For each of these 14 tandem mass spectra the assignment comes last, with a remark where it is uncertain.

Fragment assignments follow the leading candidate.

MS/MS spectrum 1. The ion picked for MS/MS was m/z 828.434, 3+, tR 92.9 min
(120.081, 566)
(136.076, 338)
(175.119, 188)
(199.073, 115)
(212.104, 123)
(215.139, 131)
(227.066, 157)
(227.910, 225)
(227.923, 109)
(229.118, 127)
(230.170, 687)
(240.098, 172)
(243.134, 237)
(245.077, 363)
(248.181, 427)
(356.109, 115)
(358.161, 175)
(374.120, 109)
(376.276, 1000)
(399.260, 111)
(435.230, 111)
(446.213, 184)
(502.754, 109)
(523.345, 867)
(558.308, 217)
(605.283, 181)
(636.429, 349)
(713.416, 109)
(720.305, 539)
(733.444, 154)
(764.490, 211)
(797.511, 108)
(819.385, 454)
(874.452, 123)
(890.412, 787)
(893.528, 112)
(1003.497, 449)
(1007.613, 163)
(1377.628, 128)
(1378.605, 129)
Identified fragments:
y1 +K[TMT6plex]	376.276
y2 +F	523.345
y3 +L	636.429
y4 +Q	764.490
y5 +E	893.528
b3 +[TMT6plex]-EMD	605.283
b4 +D	720.305
b5 +V	819.385
b6 +A	890.412
b7 +I	1003.497
int. IE-CO	215.139
int. ED-H2O	227.066
int. EV	229.118
int. IE	243.134
int. ED	245.077
int. EDE-H2O	356.109
int. IED	358.161
int. EDE	374.120
imm(F)	120.081
intact tag	230.170
Best match: [TMT6plex]-EMDDVAIEDEVLEQLFK[TMT6plex] at M+2
Match probability: 99%
PTMs: a TMT 6/10/11-plex tag on the N-terminus and a TMT 6/10/11-plex tag on K17; Measured neutral mass: 2482.280 Da (M+2 peak)

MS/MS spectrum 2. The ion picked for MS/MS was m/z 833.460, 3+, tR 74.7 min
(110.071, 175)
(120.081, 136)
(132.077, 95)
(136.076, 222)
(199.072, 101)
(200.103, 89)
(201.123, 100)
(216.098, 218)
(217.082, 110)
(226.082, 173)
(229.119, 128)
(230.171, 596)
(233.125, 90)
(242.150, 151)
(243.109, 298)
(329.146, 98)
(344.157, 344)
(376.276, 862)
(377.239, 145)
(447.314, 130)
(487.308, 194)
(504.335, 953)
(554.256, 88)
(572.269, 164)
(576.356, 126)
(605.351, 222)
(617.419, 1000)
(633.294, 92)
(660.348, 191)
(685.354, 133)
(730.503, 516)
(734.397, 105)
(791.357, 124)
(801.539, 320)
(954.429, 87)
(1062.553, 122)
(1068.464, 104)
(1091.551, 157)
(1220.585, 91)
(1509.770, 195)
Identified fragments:
y1 +K[TMT6plex]	376.276
y2 +Q	504.335
y3 +I	617.419
y4 +I	730.503
y5 +A	801.539
b2 +TN	216.098
b3 +Q	344.157
b5 +ID	572.269
b6 +L	685.354
y2-NH3	487.308
b2-NH3	199.072
b5-H2O	554.256
int. QA	200.103
int. IS	201.123
int. SE	217.082
int. ID	229.119
int. QI	242.150
int. NQ	243.109
int. QAE	329.146
intact tag	230.171
Best match: TNQIDLLQAEISENQAIIQK[TMT6plex]
Match probability: 90%
PTMs: a TMT 6/10/11-plex tag on K20; Measured neutral mass: 2497.358 Da

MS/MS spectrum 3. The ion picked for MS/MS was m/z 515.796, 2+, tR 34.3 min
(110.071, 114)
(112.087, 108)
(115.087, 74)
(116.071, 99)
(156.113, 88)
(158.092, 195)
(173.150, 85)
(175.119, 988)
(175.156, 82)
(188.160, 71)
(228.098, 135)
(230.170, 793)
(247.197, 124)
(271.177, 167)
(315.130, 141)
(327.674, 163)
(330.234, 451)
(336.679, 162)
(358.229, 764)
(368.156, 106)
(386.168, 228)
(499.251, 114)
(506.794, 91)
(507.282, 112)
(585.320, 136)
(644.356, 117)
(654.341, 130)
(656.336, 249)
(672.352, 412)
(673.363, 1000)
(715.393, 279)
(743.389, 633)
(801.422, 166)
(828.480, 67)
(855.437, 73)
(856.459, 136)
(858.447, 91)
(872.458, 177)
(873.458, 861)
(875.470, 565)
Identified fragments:
y1 +R	175.119
y6	673.363
b1 +[TMT6plex]-Q	358.229
b3 +P[Oxidation]N	585.320
b4 +S	672.352
b5 +A	743.389
y1-NH3	158.092
y2-NH3	271.177
y6-NH3	656.336
b4-H2O	654.341
a1	330.234
a4	644.356
a5	715.393
prec-H2O++	506.794
prec-NH3++	507.282
int. P[Oxidation]N	228.098
int. P[Oxidation]NS	315.130
int. P[Oxidation]NSA	386.168
int. P[Oxidation]NSAI	499.251
imm(R-NH3)	112.087
intact tag	230.170
Best match: [TMT6plex]-QP[Oxidation]NSAIR
Match probability: 75%
Measured neutral mass: 1029.577 Da

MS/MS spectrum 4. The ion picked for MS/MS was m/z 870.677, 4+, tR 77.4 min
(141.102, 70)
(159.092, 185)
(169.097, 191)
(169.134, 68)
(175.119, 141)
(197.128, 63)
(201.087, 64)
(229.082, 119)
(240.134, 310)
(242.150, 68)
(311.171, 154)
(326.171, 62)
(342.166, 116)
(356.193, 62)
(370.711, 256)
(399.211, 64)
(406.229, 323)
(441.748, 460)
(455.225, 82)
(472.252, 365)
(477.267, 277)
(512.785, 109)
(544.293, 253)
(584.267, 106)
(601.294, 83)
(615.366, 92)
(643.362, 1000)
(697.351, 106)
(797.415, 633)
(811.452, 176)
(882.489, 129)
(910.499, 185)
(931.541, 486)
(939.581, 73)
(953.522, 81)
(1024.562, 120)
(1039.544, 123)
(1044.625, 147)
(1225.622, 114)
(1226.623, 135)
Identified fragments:
y1 +R	175.119
y4 +PAE	472.252
y5 +E	601.294
y7 +PV	797.415
y7++	399.211
y8 +L	910.499
y9 +E	1039.544
y10 +W	1225.622
b4	544.293
b5 +V	643.362
b7 +PA	811.452
b8 +A	882.489
b9 +A	953.522
b10 +A	1024.562
y4-NH3	455.225
y5-NH3	584.267
a5	615.366
int. PA-CO	141.102
int. PA	169.097
int. VP-CO	169.134
int. VP	197.128
int. AE	201.087
int. PAA	240.134
int. ALG	242.150
int. PAAA	311.171
int. PVE	326.171
imm(W)	159.092
y10 isotope	1226.623
Best match: [TMT6plex]-EGGAVPAAAALGAEADDDSADGLWELPVEPAER at M+1
Match probability: 90%
PTMs: a TMT 6/10/11-plex tag on the N-terminus; Measured neutral mass: 3478.679 Da (M+1 peak)

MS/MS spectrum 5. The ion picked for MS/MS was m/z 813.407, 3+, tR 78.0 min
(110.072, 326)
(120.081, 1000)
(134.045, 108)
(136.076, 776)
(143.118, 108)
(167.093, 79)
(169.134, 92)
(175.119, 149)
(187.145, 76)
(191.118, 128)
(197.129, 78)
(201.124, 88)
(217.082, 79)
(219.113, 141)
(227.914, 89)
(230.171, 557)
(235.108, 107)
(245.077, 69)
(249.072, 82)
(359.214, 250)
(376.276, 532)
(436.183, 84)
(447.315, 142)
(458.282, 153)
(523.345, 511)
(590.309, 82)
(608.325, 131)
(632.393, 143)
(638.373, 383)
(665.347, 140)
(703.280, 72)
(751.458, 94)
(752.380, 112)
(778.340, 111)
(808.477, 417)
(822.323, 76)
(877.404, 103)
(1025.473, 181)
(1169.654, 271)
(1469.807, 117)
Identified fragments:
y1 +K[TMT6plex]	376.276
y2 +F	523.345
y3 +D	638.373
y4 +I	751.458
y5 +G	808.477
b2 +FA	219.113
y11-NH3	1469.807
a2	191.118
int. IS	201.124
int. ED-CO	217.082
int. ED	245.077
imm(F)	120.081
imm(Y)	136.076
intact tag	230.171
Best match: FAEDNFNNTYISTIGIDFK[TMT6plex]
Match probability: 90%
PTMs: a TMT 6/10/11-plex tag on K19; Measured neutral mass: 2437.199 Da

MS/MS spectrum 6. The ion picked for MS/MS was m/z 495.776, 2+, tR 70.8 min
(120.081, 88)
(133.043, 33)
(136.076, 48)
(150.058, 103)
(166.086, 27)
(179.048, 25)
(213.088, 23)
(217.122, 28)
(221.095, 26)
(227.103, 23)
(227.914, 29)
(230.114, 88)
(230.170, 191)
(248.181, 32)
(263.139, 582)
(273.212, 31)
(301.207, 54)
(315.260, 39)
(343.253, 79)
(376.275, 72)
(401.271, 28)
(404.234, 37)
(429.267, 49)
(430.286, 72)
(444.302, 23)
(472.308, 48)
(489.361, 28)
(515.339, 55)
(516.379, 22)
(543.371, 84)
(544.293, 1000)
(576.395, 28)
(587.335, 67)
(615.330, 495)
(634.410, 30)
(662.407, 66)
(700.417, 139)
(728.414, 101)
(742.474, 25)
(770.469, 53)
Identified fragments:
y1 +F	166.086
y2 +P	263.139
b1 +[TMT6plex]-A	301.207
b2 +Q	429.267
b3 +D	544.293
b4 +A	615.330
b5 +L	728.414
a1	273.212
a2	401.271
a4	587.335
a5	700.417
imm(F)	120.081
intact tag	230.170
Best match: [TMT6plex]-AQDALPF
Match probability: 98%
PTMs: a TMT 6/10/11-plex tag on the N-terminus; Measured neutral mass: 989.537 Da; Termini: one end was not made by the enzyme

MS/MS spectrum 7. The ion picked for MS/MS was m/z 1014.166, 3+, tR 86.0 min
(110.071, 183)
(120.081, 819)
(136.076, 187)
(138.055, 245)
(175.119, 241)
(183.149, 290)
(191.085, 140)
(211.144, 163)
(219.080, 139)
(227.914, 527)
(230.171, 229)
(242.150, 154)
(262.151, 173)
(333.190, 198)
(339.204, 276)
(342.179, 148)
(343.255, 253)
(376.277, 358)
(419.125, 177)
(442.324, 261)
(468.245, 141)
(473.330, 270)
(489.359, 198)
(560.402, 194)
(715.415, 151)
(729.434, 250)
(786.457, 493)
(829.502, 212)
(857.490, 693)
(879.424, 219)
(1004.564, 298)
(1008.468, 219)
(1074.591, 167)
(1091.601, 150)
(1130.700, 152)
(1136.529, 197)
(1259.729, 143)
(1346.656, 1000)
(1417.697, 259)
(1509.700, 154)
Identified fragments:
y1 +R	175.119
y2 +S	262.151
y3 +A	333.190
y7	879.424
y8 +E	1008.468
y9 +Q	1136.529
y11 +PL	1346.656
y12 +A	1417.697
b1 +[TMT6plex]-L	343.255
b2 +V	442.324
b5 +ATD	729.434
b6 +G	786.457
b7 +A	857.490
b8 +F	1004.564
b9 +S	1091.601
b13	1509.700
a7	829.502
int. PL-CO	183.149
int. SM-CO	191.085
int. PL	211.144
int. SM	219.080
int. LQ	242.150
int. PLQ	339.204
int. MDGD	419.125
int. PLQE	468.245
imm(F)	120.081
intact tag	230.171
Best match: [TMT6plex]-LVATDGAFSMDGDIAPLQEIC[Carbamidomethyl]C[Carbamidomethyl]LASR at M+1
Match probability: 99%
PTMs: a TMT 6/10/11-plex tag on the N-terminus, carbamidomethylation on C21 and carbamidomethylation on C22; Measured neutral mass: 3039.476 Da (M+1 peak)

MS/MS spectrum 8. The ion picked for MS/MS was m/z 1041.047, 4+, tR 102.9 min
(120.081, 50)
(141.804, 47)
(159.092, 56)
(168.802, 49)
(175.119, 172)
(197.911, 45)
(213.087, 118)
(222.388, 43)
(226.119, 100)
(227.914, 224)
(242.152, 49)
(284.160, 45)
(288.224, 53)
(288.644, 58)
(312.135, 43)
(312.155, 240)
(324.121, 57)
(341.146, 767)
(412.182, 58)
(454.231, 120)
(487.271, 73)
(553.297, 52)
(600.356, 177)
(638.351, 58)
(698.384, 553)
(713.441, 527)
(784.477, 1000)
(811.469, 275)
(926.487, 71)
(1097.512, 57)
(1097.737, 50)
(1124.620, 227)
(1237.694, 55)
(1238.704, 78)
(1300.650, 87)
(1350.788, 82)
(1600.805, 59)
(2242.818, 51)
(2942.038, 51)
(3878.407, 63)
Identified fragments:
y1 +R	175.119
y6	698.384
y7 +L	811.469
y8 +D	926.487
y11 +TSW	1300.650
b3 +[TMT6plex]-EGA	487.271
b4 +L	600.356
b5 +L	713.441
b6 +A	784.477
b9 +PQD	1124.620
b10 +L	1237.694
b11 +I	1350.788
int. PD	213.087
int. PQ	226.119
int. LQ	242.152
int. PDV	312.155
int. PQD	341.146
int. APQD	412.182
int. PQDL	454.231
int. PDVLQ	553.297
imm(W)	159.092
b10 isotope	1238.704
Best match: [TMT6plex]-EGALLAPQDLIPDVLQSNDEVLAEVTSWDLPPLTDR at M+2
Match probability: 85%
PTMs: a TMT 6/10/11-plex tag on the N-terminus; Measured neutral mass: 4160.159 Da (M+2 peak)

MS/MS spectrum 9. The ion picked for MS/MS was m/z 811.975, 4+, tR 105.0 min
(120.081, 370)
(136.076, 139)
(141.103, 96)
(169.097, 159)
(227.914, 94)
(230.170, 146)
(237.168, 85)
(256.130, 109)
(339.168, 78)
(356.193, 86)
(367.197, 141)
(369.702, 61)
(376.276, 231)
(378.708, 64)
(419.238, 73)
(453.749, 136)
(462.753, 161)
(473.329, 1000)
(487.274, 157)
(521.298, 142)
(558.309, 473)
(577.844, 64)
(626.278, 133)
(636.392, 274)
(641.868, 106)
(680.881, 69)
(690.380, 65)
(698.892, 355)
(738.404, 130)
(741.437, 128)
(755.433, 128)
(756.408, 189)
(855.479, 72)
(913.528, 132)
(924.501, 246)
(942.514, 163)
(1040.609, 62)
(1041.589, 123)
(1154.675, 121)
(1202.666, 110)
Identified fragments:
y1 +K[TMT6plex]	376.276
b8	1041.589
b9 +L	1154.675
imm(F)	120.081
intact tag	230.170
Best match: [TMT6plex]-C[Carbamidomethyl]LGGTLIPLAFFGFLANILLFFPGGK[TMT6plex] at M+3
Match probability: 45%
Measured neutral mass: 3243.871 Da (M+3 peak)

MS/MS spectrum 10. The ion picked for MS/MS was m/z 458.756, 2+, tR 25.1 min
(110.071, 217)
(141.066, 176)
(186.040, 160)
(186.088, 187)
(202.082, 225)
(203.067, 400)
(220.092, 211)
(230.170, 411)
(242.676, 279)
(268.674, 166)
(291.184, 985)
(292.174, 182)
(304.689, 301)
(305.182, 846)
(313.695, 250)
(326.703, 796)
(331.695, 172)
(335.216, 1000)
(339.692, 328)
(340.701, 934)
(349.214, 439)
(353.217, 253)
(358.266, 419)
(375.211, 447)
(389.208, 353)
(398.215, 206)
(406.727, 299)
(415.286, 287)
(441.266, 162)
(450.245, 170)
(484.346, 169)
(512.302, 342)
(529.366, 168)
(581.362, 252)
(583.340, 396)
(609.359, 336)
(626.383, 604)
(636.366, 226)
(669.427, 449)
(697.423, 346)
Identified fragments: no assignments
Best match: not identified
Measured neutral mass: 915.497 Da

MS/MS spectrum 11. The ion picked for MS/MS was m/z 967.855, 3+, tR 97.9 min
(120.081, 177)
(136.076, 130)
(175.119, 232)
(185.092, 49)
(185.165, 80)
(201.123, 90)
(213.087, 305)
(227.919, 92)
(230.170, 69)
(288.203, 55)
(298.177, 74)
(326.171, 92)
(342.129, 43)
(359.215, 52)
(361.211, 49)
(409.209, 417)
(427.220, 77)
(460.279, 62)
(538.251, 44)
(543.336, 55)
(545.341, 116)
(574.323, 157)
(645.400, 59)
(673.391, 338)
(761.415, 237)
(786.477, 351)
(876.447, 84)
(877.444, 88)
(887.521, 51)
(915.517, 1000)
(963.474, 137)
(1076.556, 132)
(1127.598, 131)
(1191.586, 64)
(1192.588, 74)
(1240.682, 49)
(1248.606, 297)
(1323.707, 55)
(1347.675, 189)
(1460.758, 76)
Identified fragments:
y1 +R	175.119
y2 +L	288.203
y5 +ASV	545.341
y7 +SE	761.415
y8 +D	876.447
y9 +S	963.474
y10 +L	1076.556
y11 +D	1191.586
y12 +G	1248.606
y13 +V	1347.675
y14 +I	1460.758
b1 +[TMT6plex]-M	361.211
b2 +V	460.279
b3 +N	574.323
b4 +V	673.391
b5 +L	786.477
b6 +E	915.517
b8 +PD	1127.598
b9 +I	1240.682
b10-H2O	1323.707
a4	645.400
a6	887.521
int. PD-CO	185.092
int. TV	201.123
int. PD	213.087
int. PDI	326.171
int. EPD	342.129
int. PDIT	427.220
intact tag	230.170
y8 isotope	877.444
y11 isotope	1192.588
Best match: [TMT6plex]-MVNVLEPDITVIVGDLSDSEASVLR at M+1
Match probability: 99%
PTMs: a TMT 6/10/11-plex tag on the N-terminus; Measured neutral mass: 2900.543 Da (M+1 peak)

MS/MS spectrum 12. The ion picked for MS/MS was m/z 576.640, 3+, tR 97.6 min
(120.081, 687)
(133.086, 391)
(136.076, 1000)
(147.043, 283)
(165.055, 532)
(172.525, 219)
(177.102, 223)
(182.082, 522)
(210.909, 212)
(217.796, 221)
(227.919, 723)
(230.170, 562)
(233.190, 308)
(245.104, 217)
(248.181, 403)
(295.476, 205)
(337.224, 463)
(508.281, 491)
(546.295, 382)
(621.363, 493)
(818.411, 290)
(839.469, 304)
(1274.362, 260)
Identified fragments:
y1 +Y	182.082
y5	546.295
b2 +[TMT6plex]-FM	508.281
b3 +L	621.363
b5 +FA	839.469
imm(F)	120.081
imm(Y)	136.076
intact tag	230.170
Best match: [TMT6plex]-FMLFATQNPPGLY
Match probability: 90%
PTMs: a TMT 6/10/11-plex tag on the N-terminus; Measured neutral mass: 1726.898 Da; Termini: one end was not made by the enzyme

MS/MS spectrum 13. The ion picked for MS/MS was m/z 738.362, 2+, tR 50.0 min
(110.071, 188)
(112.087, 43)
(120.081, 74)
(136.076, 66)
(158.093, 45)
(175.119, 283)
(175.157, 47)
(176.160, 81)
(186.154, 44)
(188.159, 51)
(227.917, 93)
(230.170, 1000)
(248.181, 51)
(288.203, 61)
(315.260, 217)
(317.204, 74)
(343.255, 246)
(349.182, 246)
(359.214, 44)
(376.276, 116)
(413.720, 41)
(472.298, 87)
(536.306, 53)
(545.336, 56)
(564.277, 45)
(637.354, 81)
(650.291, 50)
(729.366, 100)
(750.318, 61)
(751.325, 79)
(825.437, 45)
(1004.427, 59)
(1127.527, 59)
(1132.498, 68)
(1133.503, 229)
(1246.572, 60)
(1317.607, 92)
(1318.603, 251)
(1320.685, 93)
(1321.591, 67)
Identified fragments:
y1 +R	175.119
y3 +SS	349.182
y5 +WD	650.291
b1 +[TMT6plex]-L	343.255
b2 +E	472.298
b5 +HSE	825.437
y1-NH3	158.093
a1	315.260
imm(H)	110.071
imm(R-NH3)	112.087
intact tag	230.170
Best match: [TMT6plex]-LEHSEWDSSR at M+1
Match probability: 99%
PTMs: a TMT 6/10/11-plex tag on the N-terminus; Measured neutral mass: 1474.709 Da (M+1 peak)

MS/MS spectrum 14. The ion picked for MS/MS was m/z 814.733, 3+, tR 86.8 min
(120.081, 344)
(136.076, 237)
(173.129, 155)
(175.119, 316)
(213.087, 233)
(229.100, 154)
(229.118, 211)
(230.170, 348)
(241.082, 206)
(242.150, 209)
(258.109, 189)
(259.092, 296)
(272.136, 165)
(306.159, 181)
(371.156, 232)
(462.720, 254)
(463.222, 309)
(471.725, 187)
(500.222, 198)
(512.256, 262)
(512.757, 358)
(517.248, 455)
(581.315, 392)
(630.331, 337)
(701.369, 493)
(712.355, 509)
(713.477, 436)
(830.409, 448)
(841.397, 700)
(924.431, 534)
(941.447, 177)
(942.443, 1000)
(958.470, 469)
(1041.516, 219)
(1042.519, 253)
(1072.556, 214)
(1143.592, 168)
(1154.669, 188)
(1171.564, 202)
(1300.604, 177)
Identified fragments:
y1 +R	175.119
y4 +NNN	517.248
y5 +I	630.331
y6 +A	701.369
y7 +E	830.409
y8 +Q	958.470
b3 +[TMT6plex]-YST	581.315
b4 +M	712.355
b5 +E	841.397
b6 +T	942.443
b7 +V	1041.516
y2-NH3	272.136
y4-NH3	500.222
y8-NH3	941.447
b6-H2O	924.431
int. VE	229.118
int. EE-H2O	241.082
int. LQ	242.150
int. QE	258.109
int. EE	259.092
imm(Y)	136.076
intact tag	230.170
b7 isotope	1042.519
Best match: [TMT6plex]-YSTMETVEEALQEAINNNR at M+1
Match probability: 99%
PTMs: a TMT 6/10/11-plex tag on the N-terminus; Measured neutral mass: 2441.177 Da (M+1 peak)

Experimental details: Organism: Homo sapiens. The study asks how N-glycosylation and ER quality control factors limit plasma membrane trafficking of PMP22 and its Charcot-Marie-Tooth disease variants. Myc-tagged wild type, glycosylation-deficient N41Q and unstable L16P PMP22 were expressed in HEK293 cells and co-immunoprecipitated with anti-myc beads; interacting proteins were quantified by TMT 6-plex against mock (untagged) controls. The sample: strain: HEK293; material: cell lysate; treatment: anti-myc co-immunoprecipitation (PMP22 bait); extract: anti-myc immunoprecipitate; method: TMT 6-plex, MudPIT LC-MS/MS. The digesting enzyme was trypsin. Acquired with HCD fragmentation.